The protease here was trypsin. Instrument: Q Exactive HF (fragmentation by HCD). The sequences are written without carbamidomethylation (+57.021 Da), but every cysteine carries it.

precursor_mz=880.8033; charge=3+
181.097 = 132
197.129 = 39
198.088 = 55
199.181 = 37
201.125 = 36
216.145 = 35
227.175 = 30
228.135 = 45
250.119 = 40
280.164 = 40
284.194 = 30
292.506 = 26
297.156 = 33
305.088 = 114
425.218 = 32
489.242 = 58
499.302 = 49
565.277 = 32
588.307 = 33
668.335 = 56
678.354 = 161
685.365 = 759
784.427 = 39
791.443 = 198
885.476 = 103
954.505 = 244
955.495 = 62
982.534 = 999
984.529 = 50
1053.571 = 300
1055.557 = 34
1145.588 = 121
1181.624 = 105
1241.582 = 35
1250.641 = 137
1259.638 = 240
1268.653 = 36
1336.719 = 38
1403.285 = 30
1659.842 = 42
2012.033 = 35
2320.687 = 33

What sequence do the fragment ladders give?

In neutral form, the 3+ precursor at m/z 880.8033 has a mass of 2639.388 Da.

The y-ion series, read from the C-terminus, with a start of 19.018 (water plus a proton):
y ion 489.242: +470.224 = a gap, not read here
y ion 588.307: +99.065 = V
y ion 685.365: +97.058 = P
y ion 784.427: +99.062 = V
y ion 885.476: +101.049 = T
y ion 982.534: +97.058 = P
y ion 1145.588: +163.054 = Y
y ion 1259.638: +114.050 = N
Remainder from the last y ion to MH+: 1380.76 = a gap, not read here

Starting from a proton (1.007), the b series reads from the N-terminus:
b2 227.175: +226.168 = possibly L/I + L/I
b ion 678.354: +451.179 = a gap, not read here
b ion 791.443: +113.089 = L/I
b ion 954.505: +163.062 = Y
b ion 1053.571: +99.066 = V
b ion 1181.624: +128.053 = Q
b ion 1268.653: +87.029 = S

Between the cleavages of b 1268.653 and y 1259.638, by the precursor mass: 113.11 = L/I

So far the sequence reads {226.168}{451.179}LYVQSLNYPTVPV{470.224}, with masses in place of the unread parts. Each L may be isoleucine.

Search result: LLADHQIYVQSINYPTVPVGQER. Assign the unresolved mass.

- LL: calculated 226.168, observed 226.168
- ADHQ: calculated 451.182, observed 451.179
- GQER: calculated 470.224, observed 470.224
Peptide mass: 2639.371 Da (calculated).

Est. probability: 99%
Assigned peaks: 197.13 = internal-VP, 199.18 = a2, 201.13 = internal-SI, 227.18 = b2, 228.14 = internal-VQ, 489.24 = y4, 588.31 = y5, 668.34 = y6-NH3, 678.35 = b6, 685.37 = y6, 784.43 = y7, 791.44 = b7, 885.48 = y8, 954.51 = b8, 982.53 = y9, 1053.57 = b9, 1145.59 = y10, 1181.62 = b10, 1250.64 = b11-H2O, 1259.64 = y11, 1268.65 = b11